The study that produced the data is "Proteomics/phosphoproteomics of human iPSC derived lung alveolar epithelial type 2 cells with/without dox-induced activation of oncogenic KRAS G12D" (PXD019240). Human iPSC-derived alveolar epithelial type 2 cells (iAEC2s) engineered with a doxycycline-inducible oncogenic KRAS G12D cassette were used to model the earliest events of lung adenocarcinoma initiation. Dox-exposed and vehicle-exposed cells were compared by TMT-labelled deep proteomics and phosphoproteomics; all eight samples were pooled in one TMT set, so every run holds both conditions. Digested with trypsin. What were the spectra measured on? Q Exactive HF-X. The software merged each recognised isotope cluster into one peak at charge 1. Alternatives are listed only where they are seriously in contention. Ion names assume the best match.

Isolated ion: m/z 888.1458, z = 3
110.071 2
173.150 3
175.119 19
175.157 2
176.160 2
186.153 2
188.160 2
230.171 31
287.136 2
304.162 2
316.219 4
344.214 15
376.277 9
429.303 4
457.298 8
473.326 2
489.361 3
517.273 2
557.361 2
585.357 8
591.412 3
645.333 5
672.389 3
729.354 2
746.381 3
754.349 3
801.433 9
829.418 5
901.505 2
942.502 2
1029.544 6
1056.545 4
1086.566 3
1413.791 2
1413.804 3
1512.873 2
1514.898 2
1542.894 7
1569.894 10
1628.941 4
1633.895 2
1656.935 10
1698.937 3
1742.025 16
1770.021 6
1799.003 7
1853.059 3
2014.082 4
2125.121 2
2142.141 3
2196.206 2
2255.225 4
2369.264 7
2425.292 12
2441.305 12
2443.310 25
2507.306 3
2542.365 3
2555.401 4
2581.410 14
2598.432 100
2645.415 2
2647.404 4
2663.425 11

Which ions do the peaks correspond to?
y1 +R at 175.119 | y2 +E at 304.162 | y4 +NV at 517.273 | y5 +Q at 645.333 | y6 +T at 746.381 | y12 at 1633.895 | b1 +(tmt)-N at 344.214 | b2 +L at 457.298 | b3 +Q at 585.357 | b4 +S at 672.389 | b5 +E at 801.433 | b7 +VE at 1029.544 | b8 +G at 1086.566 | b10 +VK(tmt) at 1542.894 | b11 +N at 1656.935 | b12 +I at 1770.021 | y2-NH3 at 287.136 | y6-NH3 at 729.354 | y7-CH4SO at 829.418 | y8-CH4SO at 942.502 | y9-CH4SO at 1056.545 | y10-CH4SO at 1413.804 | y11-CH4SO at 1512.873 | y12-CH4SO at 1569.894 | y13-CH4SO at 1698.937 | y16-CH4SO at 2014.082 | y17-CH4SO at 2142.141 | y18-CH4SO at 2255.225 | b13-CH4SO at 1853.059 | b16-CH4SO at 2196.206 | a1 at 316.219 | a2 at 429.303 | a3 at 557.361 | a10 at 1514.898 | a11 at 1628.941 | a12 at 1742.025 | cleaved tag at 230.171

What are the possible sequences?
- (tmt)-NLQSEVEGVK(tmt)NIM(ox)TQNVER, 0.99

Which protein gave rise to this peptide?
Vesicle-associated membrane protein 8 (VAMP8, Q9BV40), residues 15 to 33.

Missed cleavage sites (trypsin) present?
1 left uncut: after K10.